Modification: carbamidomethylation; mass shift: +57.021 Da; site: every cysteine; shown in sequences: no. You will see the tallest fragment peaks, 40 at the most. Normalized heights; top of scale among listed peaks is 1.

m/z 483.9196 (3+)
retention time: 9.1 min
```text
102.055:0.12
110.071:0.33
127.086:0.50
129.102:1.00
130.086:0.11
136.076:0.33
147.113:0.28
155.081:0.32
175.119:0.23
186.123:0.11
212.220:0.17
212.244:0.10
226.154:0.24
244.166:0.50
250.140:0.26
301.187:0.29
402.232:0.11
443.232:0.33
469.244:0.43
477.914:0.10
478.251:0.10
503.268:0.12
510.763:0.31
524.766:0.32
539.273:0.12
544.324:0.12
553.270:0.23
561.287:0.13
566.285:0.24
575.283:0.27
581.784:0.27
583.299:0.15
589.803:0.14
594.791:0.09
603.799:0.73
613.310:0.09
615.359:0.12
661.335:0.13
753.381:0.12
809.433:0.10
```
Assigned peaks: y1 (147.113), y2 (244.166), y3 (301.187), y4 (402.232), y7 (753.381), b4++ (250.140), b8++ (443.232), b9++ (524.766), b10++ (575.283), b11++ (603.799), y1-H2O (129.102), y1-NH3 (130.086), y2-H2O (226.154), b5-NH3 (583.299), b10-H2O++ (566.285), b11-H2O++ (594.791), precursor-H2O+++ (477.914), precursor-NH3+++ (478.251), int GP-CO (127.086), int GP (155.081), immonium E (102.055), immonium Y (136.076)
Hits:
1. RRGETPTSYTGPK [99%]
PTMs: none
Formula: C61H100N20O21
Calculated monoisotopic mass: 1448.7372 Da
Mass error: -0.2 ppm
Protein match: MAM domain-containing protein 2 (MAMDC2, Q7Z304)
Precursor neutral mass: 1448.737 Da

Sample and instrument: Species sampled: Homo sapiens. Conditions of this sample: material: aortic valve leaflet; extract: 4 M guanidine hydrochloride extract (core matrisome), deglycosylated. Protein digestion was performed with trypsin. Fragmentation by HCD; spectra measured on Q Exactive HF.